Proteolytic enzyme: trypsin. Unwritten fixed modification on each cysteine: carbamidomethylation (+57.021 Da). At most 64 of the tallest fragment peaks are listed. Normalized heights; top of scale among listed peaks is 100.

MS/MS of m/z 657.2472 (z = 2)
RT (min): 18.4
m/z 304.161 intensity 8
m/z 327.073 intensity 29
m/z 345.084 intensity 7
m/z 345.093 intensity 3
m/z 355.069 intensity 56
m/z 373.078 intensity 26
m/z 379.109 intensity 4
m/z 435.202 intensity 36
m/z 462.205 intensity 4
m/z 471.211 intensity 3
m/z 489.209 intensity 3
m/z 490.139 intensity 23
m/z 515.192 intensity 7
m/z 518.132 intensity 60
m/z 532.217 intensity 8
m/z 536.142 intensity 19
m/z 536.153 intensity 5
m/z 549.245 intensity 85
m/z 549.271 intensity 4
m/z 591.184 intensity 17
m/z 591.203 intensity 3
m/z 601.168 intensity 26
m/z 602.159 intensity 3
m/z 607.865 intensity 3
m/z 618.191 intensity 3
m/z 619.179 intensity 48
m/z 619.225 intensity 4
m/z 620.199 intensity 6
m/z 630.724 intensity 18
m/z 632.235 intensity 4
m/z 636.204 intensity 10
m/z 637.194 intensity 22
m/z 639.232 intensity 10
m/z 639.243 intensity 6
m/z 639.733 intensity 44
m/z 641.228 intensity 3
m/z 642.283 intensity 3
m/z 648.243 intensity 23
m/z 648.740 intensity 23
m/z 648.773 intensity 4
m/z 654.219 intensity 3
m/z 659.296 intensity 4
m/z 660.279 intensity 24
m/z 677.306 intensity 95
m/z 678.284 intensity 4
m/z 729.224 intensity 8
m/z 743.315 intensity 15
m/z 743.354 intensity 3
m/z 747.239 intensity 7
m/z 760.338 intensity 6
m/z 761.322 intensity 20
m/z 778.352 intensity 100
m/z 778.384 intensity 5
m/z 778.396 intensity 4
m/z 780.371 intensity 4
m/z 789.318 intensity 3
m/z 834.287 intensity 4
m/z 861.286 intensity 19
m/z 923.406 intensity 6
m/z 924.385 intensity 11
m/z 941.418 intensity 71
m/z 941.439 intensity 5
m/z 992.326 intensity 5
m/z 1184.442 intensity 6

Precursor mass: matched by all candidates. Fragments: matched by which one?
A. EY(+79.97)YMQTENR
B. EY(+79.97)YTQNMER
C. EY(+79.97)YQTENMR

Answer: B (EY(+79.97)YTQNMER).

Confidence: 99%
Ion assignments:
304.161  y2+
435.202  y3+
549.245  y4+
677.306  y5+
778.352  y6+
941.418  y7+
471.211  y7++
1184.442  y8+
373.078  b2+
536.142  b3+
637.194  b4+
532.217  y4-NH3+
659.296  y5-H2O+
660.279  y5-NH3+
760.338  y6-H2O+
761.322  y6-NH3+
923.406  y7-H2O+
924.385  y7-NH3+
462.205  y7-H2O++
355.069  b2-H2O+
518.132  b3-H2O+
619.179  b4-H2O+
747.239  b5-H2O+
861.286  b6-H2O+
992.326  b7-H2O+
345.084  a2+
648.243  p-H2O++
648.740  p-NH3++
636.204  internal Y(+79.97)YTQ